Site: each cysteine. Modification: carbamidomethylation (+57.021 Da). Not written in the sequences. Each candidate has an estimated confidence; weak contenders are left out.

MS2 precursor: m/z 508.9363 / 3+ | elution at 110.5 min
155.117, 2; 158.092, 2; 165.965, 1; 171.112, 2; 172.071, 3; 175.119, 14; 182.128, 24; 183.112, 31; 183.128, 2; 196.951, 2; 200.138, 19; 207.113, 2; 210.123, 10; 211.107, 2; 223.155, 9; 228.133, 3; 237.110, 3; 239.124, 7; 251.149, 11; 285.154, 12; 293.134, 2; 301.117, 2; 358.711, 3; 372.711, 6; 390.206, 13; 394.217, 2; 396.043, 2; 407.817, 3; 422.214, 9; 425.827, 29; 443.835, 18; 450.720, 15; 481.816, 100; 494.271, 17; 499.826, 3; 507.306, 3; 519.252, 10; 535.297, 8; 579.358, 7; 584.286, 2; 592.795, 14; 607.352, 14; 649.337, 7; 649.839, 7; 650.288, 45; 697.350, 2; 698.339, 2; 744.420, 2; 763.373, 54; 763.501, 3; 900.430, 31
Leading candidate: not identified
Measured neutral mass: 1523.787 Da

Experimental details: Digest: trypsin. MS/MS acquired on Q Exactive HF.